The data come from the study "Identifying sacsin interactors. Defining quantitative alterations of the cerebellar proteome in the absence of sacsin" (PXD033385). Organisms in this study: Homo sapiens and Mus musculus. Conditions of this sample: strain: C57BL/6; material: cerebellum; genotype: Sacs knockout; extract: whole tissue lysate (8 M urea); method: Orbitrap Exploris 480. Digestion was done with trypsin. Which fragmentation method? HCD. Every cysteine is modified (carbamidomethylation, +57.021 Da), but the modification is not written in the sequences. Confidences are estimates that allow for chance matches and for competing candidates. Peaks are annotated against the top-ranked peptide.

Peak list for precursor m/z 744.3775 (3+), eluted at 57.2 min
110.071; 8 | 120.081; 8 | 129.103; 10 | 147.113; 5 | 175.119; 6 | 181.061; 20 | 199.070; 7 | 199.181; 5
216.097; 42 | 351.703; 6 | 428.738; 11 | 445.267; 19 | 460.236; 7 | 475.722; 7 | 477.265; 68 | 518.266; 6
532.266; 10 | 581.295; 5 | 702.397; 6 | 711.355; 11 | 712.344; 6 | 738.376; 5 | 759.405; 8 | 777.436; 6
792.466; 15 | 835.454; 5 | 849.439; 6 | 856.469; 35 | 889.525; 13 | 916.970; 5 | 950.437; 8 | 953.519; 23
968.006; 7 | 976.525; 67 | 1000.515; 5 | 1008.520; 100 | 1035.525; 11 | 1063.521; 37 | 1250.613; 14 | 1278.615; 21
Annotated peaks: y1 +R = 175.119, y6 = 702.397, y6^2 = 351.703, y8 +PG = 856.469, y8^2 = 428.738, y9 +P = 953.519, y9^2 = 477.265, y14^2 = 777.436, y18^2 = 1008.520, b2 +SQ = 216.097, b11 = 1278.615, y8-CH4SO = 792.466, y9-CH4SO = 889.525, y9-CH4SO^2 = 445.267, y18-CH4SO^2 = 976.525, b2-NH3 = 199.070, a11 = 1250.613, parent-H2O^3 = 738.376, immonium F = 120.081
What it could be:
1. SQPSYDRPSFLPPGPGLM[Oxidation]LR (prob. 90%)
Modifications: oxidation on M18
Elemental formula: C100H155N27O29S
Monoisotopic mass: 2230.1205 Da
Share of listed intensity explained: 71%
Bonds covered: 6 of 19
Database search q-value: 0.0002
Source protein: SH3 and multiple ankyrin repeat domains protein 1 (Shank1, D3YZU1)
Observed mass: 2230.111 Da
Residues whose order the peaks leave open: S1-Q2, P3-D6, R7-L11, P13-G14, P15-L19